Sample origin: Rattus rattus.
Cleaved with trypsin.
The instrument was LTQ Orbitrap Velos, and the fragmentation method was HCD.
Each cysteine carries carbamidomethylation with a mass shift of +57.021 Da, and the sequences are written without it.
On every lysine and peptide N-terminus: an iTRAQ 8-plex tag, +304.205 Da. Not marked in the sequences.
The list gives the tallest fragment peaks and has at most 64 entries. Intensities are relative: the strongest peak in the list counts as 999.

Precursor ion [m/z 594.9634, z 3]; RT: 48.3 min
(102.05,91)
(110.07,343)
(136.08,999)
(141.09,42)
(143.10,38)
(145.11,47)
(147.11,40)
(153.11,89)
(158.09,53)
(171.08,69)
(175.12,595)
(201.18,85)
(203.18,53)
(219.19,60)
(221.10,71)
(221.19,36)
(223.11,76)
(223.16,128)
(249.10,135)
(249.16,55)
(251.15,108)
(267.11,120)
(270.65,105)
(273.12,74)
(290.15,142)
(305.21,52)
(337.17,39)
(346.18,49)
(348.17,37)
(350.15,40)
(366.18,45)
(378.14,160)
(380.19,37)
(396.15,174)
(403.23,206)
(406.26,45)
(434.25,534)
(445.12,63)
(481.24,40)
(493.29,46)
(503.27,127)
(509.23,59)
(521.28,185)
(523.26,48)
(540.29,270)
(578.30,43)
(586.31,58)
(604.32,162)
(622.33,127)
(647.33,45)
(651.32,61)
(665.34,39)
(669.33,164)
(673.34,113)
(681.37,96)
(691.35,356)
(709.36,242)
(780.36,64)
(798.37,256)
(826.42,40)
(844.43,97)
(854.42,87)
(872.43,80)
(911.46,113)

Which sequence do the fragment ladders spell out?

At charge 3+, a precursor m/z of 594.9634 gives a neutral mass of 1781.868 Da.

y ladder, read from the C-terminal end, beginning with water plus a proton (19.018):
y1 175.12: +156.10 = R
y2 290.15: +115.03 = D
y3 403.23: +113.08 = L/I
y4 540.29: +137.06 = H
y5 669.33: +129.04 = E
y6 798.37: +129.04 = E
y7 911.46: +113.09 = L/I
Step from the final y ion to the whole peptide (MH+): 871.42 = a gap of unknown composition

The b series is read from the N-terminus and starts from a proton (1.007):
b1 434.25: +433.24 = E with the terminal +304.21
b2 521.28: +87.03 = S
b3 622.33: +101.05 = T
b4 709.36: +87.03 = S
b5 872.43: +163.07 = Y

The peptide that matches is ESTSYIEEHIDR, with a calculated mass of 1781.874 Da. These steps cannot tell L from I.

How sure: 0.99
Assignments: 175.12: y1 | 290.15: y2 | 403.23: y3 | 540.29: y4 | 270.65: y4^2 | 669.33: y5 | 798.37: y6 | 911.46: y7 | 434.25: b1 | 521.28: b2 | 622.33: b3 | 709.36: b4 | 872.43: b5 | 158.09: y1-NH3 | 273.12: y2-NH3 | 523.26: y4-NH3 | 651.32: y5-H2O | 780.36: y6-H2O | 503.27: b2-H2O | 604.32: b3-H2O | 691.35: b4-H2O | 854.42: b5-H2O | 406.26: a1 | 493.29: a2 | 681.37: a4 | 844.43: a5 | 223.16: HI-CO internal | 249.10: EH-H2O internal | 251.15: HI internal | 267.11: EH internal | 366.18: HID internal | 378.14: EEH-H2O internal | 380.19: EHI internal | 396.15: EEH internal | 509.23: IEEH internal | 102.05: imm. E | 110.07: imm. H | 136.08: imm. Y | 305.21: intact tag